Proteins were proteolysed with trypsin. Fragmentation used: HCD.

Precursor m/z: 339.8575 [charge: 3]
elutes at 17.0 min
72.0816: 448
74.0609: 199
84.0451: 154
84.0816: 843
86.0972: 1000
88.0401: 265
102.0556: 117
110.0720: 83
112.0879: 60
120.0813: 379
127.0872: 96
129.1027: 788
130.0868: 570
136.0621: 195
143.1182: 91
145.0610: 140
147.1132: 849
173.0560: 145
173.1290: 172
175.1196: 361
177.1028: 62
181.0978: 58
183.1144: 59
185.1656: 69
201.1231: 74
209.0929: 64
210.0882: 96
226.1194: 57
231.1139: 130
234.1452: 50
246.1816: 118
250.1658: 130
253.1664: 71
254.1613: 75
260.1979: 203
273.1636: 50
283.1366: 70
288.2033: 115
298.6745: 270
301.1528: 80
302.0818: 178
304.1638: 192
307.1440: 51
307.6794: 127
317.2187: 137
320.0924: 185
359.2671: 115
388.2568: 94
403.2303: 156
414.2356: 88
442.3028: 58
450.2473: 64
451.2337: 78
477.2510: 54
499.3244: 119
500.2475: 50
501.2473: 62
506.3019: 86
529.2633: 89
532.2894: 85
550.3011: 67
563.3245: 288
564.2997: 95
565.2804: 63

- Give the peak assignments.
  147.1132 = y1 +K, 74.0609 = y1++, 246.1816 = y2 +V, 317.2187 = y3 +A, 388.2568 = y4 +A, 301.1528 = b3 +KGD, 414.2356 = b4 +L, 529.2633 = b5 +D, 129.1027 = y1-H2O, 130.0868 = y1-NH3, 307.1440 = b6-NH3++, 72.0816 = immonium V, 84.0816 = immonium K-NH3, 86.0972 = immonium L/I, 88.0401 = immonium D

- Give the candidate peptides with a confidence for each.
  {"KGDLDTAAVK": 0.99}

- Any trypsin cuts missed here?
  1 missed: after K1.

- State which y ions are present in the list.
  y1, y2, y3 and y4.

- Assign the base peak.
  The ion at m/z 86.0972 is immonium L/I, corresponding to the immonium ion of leucine or isoleucine.